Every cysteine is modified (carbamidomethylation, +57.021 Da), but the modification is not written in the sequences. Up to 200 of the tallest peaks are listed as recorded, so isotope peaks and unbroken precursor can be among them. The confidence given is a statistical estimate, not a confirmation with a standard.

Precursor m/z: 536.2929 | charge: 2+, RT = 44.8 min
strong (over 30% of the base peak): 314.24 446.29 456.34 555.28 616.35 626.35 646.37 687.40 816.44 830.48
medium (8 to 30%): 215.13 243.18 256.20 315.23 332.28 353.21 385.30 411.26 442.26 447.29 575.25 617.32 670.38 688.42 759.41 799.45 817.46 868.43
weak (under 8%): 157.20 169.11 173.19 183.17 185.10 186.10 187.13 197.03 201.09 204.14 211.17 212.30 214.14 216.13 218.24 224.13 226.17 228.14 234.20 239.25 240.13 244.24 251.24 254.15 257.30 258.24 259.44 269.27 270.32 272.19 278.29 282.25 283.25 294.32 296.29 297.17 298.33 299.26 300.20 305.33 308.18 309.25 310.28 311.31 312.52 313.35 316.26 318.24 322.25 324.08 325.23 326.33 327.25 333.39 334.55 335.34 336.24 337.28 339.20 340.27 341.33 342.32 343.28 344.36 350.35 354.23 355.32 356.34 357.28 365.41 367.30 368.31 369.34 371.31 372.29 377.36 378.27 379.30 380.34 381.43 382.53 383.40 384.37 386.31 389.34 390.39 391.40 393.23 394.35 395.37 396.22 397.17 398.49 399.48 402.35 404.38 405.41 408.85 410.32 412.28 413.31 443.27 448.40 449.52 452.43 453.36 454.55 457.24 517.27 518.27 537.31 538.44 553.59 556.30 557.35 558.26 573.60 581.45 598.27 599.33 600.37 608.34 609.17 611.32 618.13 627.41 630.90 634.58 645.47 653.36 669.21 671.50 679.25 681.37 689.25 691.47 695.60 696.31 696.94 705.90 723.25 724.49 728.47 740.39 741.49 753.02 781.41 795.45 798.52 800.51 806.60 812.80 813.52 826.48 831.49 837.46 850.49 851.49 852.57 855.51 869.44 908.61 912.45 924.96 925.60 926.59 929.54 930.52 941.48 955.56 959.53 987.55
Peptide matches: {"AAIEAVANQGK": 0.99}
Modified residues: none
Calculated monoisotopic mass: 1070.5720 Da
Precursor mass error: -0.7 ppm
Backbone bonds with an ion: 9 of 10
Observed mass: 1070.571 Da
Fragment annotation:
y2 204.14
b3 256.20
y3-H2O 314.24
y3 332.28
a4 357.28
b4-H2O 367.30
b4-H2O 13C 368.31
b4 385.30
b4 13C 386.31
y4 446.29
y4 13C 447.29
b5 456.34
b5 13C 457.24
y5 517.27
y5 13C 518.27
b6 555.28
b6 13C 556.30
y6-NH3 599.33
y6-NH3 13C 600.37
b7-H2O 608.34
b7-H2O 13C 609.17
y6 616.35
y6 13C 617.32
b7 626.35
b7 13C 627.41
y7-NH3 670.38
y7-NH3 13C 671.50
y7 687.40
y7 13C 688.42
b8 740.39
b8 13C 741.49
y8-NH3 799.45
y8-NH3 13C 800.51
y8 816.44
y8 13C 817.46
b9-NH3 851.49
b9-NH3 13C 852.57
b9 868.43
b9 13C 869.44
b10 925.60
y9 929.54
y9 13C 930.52

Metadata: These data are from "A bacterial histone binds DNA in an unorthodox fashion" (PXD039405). Recorded for this sample: organism: Bdellovibrio bacteriovorus; material: cells; extract: sucrose gradient top fraction (soluble cytosolic proteins); method: LTQ Orbitrap Velos, CID, 120 min stepped gradient. enzyme=trypsin. Ion dissociation was performed by CID. Fragments were measured at unit resolution, so match them within 0.5 m/z.